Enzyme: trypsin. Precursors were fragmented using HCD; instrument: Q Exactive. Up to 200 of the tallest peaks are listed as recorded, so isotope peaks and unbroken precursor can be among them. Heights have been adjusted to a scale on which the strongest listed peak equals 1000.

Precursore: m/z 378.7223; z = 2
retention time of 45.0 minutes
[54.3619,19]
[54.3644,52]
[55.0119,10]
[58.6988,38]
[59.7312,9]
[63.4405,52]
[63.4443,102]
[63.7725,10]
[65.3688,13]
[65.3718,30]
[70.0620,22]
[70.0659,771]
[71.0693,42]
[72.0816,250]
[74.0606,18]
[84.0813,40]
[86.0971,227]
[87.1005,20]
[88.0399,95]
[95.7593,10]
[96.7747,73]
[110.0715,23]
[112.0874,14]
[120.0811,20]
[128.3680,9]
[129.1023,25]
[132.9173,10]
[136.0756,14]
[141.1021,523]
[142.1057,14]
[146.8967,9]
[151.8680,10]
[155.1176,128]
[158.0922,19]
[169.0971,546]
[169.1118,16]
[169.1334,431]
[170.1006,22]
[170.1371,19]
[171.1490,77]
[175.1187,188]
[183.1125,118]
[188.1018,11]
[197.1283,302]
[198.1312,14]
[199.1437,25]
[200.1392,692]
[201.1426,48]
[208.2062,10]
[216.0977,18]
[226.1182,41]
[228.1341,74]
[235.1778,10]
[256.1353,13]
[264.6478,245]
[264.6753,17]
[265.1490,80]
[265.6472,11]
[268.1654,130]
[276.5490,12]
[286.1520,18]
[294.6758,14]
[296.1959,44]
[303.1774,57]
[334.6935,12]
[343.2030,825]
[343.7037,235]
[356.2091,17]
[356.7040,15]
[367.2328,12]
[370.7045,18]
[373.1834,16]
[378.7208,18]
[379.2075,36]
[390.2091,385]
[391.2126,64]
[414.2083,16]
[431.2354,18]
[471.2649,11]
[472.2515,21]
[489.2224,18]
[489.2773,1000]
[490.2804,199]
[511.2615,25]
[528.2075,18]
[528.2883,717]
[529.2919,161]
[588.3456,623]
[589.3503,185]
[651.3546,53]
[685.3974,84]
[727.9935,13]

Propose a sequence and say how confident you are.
{"APVVSQR": "99%"}

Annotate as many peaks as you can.
70.0659 imm P
71.0693 imm P M+1
72.0816 imm V
112.0874 imm R-NH3
141.1021 a(2)
142.1057 a(2) M+1
158.0922 y(1)-NH3
169.0971 b(2)
169.1334 PV-CO internal
170.1006 b(2) M+1
170.1371 PV-CO internal M+1
171.1490 VV-CO internal
175.1187 y(1)
188.1018 SQ-CO internal
197.1283 PV internal
198.1312 PV internal M+1
199.1437 VV internal
216.0977 SQ internal
268.1654 b(3)
286.1520 y(2)-NH3
294.6758 y(5)^2+
296.1959 PVV internal
303.1774 y(2)
334.6935 y(6)-NH3^2+
343.2030 y(6)^2+
343.7037 y(6)^2+ M+1
367.2328 b(4)
373.1834 y(3)-NH3
378.7208 precursor^2+
390.2091 y(3)
391.2126 y(3) M+1
471.2649 y(4)-H2O
472.2515 y(4)-NH3
489.2773 y(4)
490.2804 y(4) M+1
588.3456 y(5)
589.3503 y(5) M+1
685.3974 y(6)